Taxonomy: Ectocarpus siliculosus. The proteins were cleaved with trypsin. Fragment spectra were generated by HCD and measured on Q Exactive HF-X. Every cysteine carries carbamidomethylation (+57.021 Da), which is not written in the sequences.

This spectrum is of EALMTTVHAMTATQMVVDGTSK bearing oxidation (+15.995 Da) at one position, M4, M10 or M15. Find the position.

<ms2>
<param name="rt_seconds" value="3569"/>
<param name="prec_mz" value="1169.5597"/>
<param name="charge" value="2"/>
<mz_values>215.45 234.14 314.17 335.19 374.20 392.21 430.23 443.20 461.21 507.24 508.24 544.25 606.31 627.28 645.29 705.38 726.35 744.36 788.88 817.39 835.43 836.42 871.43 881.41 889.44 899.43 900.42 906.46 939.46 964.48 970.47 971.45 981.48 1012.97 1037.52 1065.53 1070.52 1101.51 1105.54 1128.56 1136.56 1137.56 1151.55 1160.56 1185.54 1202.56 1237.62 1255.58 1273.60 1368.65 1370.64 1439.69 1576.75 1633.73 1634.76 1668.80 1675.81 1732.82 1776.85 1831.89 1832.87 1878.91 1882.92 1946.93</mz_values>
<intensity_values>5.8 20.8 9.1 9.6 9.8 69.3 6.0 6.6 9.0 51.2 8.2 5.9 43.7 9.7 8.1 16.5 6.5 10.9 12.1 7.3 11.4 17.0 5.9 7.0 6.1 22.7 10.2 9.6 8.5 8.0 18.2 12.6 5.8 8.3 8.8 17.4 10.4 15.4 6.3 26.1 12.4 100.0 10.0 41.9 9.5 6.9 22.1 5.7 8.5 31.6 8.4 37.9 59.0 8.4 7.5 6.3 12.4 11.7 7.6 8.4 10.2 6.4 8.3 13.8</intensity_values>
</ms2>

The ions y13 at 1368.65, y14 at 1439.69 and y15 at 1576.75 fit M4 and not M10. When tested against y13 at 1368.65, y14 at 1439.69 and y15 at 1576.75, the placement at M4 holds and the placement at M15 does not. The site is M4, and the peptide is written EALM(+15.99)TTVHAMTATQMVVDGTSK.

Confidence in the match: 0.99
Assigned peaks:
* 234.14 = y2
* 314.17 = b3
* 335.19 = y3
* 374.20 = y4-H2O
* 392.21 = y4
* 443.20 = b4-H2O
* 461.21 = b4
* 507.24 = y5
* 544.25 = b5-H2O
* 606.31 = y6
* 645.29 = b6-H2O
* 705.38 = y7
* 744.36 = b7-H2O
* 788.88 = y15²⁺
* 817.39 = b15²⁺
* 835.43 = b8-CH4SO
* 836.42 = y8
* 871.43 = a8
* 881.41 = b8-H2O
* 899.43 = b8
* 939.46 = y18²⁺
* 964.48 = y9
* 970.47 = b9
* 1012.97 = y19²⁺
* 1065.53 = y10
* 1101.51 = b10
* 1136.56 = y11
* 1137.56 = prec-CH4SO²⁺
* 1160.56 = prec-H2O²⁺
* 1202.56 = b11
* 1237.62 = y12
* 1255.58 = b12-H2O
* 1273.60 = b12
* 1368.65 = y13
* 1439.69 = y14
* 1576.75 = y15
* 1633.73 = b15
* 1668.80 = b16-CH4SO
* 1675.81 = y16
* 1732.82 = b16
* 1776.85 = y17
* 1831.89 = b17
* 1946.93 = b18